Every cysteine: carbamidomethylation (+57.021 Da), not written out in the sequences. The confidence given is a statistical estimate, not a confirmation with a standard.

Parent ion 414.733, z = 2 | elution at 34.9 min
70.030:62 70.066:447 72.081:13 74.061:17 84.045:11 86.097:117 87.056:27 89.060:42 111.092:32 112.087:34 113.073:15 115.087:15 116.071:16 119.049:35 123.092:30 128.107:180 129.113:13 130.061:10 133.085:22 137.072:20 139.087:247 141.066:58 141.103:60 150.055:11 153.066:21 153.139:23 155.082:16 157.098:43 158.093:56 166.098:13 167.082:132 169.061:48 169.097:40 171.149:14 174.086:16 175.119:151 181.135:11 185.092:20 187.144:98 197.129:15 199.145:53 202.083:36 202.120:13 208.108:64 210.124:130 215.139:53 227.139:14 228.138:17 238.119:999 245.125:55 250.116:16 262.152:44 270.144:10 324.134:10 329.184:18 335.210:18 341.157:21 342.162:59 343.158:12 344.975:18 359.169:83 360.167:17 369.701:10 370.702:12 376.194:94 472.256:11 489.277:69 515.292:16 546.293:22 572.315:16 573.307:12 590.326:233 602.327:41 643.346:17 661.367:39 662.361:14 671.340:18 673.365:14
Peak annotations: none made
Call: no peptide assigned
Precursor neutral mass: 827.451 Da

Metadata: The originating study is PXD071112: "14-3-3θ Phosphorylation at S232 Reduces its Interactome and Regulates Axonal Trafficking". Origin (species): Mus musculus. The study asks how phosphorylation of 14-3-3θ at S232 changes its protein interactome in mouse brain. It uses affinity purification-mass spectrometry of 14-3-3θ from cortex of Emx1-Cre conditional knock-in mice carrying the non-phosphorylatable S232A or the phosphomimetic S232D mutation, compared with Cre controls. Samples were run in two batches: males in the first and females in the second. Sample details: material: cerebral cortex; genotype: 14-3-3θ S232A knock-in; sex: female; time: 3 months of age; extract: anti-14-3-3θ immunoprecipitation. Peptides were produced with trypsin as the protease. Fragment spectra were generated by HCD and measured on LTQ Orbitrap Velos.